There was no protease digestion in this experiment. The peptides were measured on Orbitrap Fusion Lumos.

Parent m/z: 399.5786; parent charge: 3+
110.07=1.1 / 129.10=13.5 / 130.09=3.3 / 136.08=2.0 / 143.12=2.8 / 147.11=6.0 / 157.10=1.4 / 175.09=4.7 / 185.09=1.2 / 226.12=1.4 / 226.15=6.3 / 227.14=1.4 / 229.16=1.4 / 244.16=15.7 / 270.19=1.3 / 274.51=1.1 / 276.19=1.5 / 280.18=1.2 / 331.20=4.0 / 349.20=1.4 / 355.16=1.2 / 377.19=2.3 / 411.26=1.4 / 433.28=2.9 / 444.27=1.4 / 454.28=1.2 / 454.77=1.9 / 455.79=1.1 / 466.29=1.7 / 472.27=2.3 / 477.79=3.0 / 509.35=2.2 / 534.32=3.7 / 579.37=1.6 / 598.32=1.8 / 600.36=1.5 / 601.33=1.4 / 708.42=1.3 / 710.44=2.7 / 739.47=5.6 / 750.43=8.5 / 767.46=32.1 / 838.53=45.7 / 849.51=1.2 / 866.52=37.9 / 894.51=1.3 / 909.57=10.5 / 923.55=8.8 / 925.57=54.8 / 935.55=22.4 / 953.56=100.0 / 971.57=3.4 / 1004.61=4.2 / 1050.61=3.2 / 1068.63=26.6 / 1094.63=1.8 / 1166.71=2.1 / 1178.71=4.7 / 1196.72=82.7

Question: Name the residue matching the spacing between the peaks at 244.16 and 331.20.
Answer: Observed difference: 87.04. Matching residue: serine (S). Residue mass: 87.03.

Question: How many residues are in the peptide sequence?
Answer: It has 11 residues.

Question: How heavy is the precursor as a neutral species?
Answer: Take the m/z, subtract 1.00728, multiply what remains by 3, and you get 1195.714 Da.

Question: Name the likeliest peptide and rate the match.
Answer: RIRGINGVSPK
Match confidence: very strong

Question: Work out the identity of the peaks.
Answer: {"y1-H2O": 129.10, "y1-NH3": 130.09, "y1": 147.11, "y3-H2O 2+": 157.10, "internal SP": 185.09, "y2-H2O": 226.15, "y2-NH3": 227.14, "y2": 244.16, "b2": 270.19, "y3": 331.20, "y7-NH3 2+": 349.20, "b4-NH3": 466.29, "b5-NH3": 579.37, "y6": 601.33, "b6": 710.44, "a7": 739.47, "b7-NH3": 750.43, "b7": 767.46, "a8": 838.53, "b8-NH3": 849.51, "b8": 866.52, "a9": 925.57, "b9-H2O": 935.55, "b9": 953.56, "b10": 1050.61, "p": 1196.72}